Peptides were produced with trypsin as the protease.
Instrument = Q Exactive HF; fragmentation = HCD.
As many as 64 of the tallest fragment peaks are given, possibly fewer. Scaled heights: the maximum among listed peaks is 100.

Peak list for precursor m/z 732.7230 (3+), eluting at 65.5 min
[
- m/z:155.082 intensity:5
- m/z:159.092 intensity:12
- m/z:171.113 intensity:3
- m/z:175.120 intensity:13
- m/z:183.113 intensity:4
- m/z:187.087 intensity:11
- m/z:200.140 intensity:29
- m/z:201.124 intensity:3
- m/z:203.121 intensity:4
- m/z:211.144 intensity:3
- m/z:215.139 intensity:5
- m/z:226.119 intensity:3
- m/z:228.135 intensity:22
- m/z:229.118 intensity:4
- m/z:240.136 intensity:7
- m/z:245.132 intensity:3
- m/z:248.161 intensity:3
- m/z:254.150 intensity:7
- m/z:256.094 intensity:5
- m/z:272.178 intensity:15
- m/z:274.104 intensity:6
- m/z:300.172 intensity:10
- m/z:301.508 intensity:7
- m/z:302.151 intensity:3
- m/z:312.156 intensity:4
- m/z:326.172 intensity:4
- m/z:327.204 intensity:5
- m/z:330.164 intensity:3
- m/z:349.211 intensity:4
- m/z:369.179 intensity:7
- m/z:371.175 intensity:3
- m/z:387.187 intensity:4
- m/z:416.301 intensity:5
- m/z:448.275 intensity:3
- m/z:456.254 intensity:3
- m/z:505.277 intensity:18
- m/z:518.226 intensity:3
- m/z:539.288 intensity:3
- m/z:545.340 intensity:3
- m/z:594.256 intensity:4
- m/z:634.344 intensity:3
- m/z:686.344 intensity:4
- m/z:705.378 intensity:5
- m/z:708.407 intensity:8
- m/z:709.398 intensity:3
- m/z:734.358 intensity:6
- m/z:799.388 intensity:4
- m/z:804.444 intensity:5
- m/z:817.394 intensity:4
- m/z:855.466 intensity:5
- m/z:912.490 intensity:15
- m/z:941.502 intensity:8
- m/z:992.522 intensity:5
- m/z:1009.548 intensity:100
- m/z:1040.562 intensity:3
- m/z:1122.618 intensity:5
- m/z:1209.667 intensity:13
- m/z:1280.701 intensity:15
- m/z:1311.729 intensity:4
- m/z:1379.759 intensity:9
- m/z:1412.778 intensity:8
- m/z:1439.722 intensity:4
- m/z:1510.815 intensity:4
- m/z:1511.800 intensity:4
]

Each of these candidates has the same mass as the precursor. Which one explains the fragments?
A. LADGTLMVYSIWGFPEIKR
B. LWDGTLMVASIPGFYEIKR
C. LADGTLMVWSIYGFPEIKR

(B)

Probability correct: 99%
Annotation:
int(PG) 155.082
immonium W 159.092
int(VA) 171.113
y1 175.120
int(SI-H2O) 183.113
y3-NH3 2+ 200.140
int(SI) 201.124
int(IP) 211.144
int(TL) 215.139
int(LM) 245.132
int(DGT-H2O) 256.094
a2 272.178
int(DGT) 274.104
b2 300.172
int(MVA) 302.151
int(DGTL) 387.187
y3 416.301
y8 2+ 505.277
y4 545.340
int(PGFYE) 594.256
b6 686.344
y5 708.407
b7-H2O 799.388
b7 817.394
y6 855.466
y7 912.490
y8-NH3 992.522
y8 1009.548
y9 1122.618
y10 1209.667
y11 1280.701
y12 1379.759
y13 1510.815